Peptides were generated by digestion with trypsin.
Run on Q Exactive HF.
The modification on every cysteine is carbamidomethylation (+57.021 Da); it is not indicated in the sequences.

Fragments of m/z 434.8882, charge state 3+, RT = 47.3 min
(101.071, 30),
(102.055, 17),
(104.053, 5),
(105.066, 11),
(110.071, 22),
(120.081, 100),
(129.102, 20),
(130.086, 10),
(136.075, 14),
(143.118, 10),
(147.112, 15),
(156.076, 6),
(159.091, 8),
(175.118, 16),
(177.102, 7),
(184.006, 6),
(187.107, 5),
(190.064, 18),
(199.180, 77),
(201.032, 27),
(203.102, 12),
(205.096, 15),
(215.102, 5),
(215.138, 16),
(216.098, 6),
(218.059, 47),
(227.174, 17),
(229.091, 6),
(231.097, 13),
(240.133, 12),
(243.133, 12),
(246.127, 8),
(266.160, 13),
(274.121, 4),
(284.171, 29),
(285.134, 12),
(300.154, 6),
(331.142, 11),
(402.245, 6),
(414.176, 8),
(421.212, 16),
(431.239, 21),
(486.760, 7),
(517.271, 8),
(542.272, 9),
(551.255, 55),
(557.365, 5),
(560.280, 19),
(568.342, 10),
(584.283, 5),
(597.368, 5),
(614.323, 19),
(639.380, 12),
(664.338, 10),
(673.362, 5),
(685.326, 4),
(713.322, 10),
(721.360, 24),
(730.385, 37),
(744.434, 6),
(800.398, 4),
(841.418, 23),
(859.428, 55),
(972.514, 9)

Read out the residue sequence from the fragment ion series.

The precursor at m/z 434.8882 with charge 3+ has a neutral mass of 1301.643 Da.

In the y series, reading runs from the C-terminus and begins at water plus a proton (19.018):
y1 147.112: +128.094 = K
y2 284.171: +137.059 = H
y3 431.239: +147.068 = F
y4 560.280: +129.041 = E
y5 673.362: +113.082 = L/I
y6 730.385: +57.023 = G
y7 859.428: +129.043 = E
y8 972.514: +113.086 = L/I
From the last y ion up to MH+: 330.14 = unidentified residues

b ions, from the N-terminus, starting at a proton (1.007):
b2 218.059: +217.052 = a gap, perhaps C(+57.02) + G
b3 331.142: +113.083 = L/I

Partial sequence: <gap 217.052>LLEGLEFHK. Any L could be I.

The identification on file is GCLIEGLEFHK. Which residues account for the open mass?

217.052: GC[Carbamidomethyl], 217.052 by calculation
Calculated mass 1301.644 Da; observed 1301.643 Da.

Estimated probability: 99%
Assignments: 102.055 [immonium E], 110.071 [immonium H], 120.081 [immonium F], 129.102 [y1-H2O], 130.086 [y1-NH3], 147.112 [y1], 190.064 [a2], 199.180 [internal-LI-CO], 215.138 [internal-IE-CO], 218.059 [b2], 227.174 [internal-LI], 243.133 [internal-IE], 246.127 [internal-CL-CO], 266.160 [y2-H2O], 274.121 [internal-CL], 284.171 [y2], 285.134 [internal-FH], 300.154 [internal-IEG], 331.142 [b3], 414.176 [internal-EFH], 421.212 [y7-H2O²⁺], 431.239 [y3], 486.760 [y8²⁺], 542.272 [y4-H2O], 560.280 [y4], 673.362 [y5], 730.385 [y6], 841.418 [y7-H2O], 859.428 [y7], 972.514 [y8]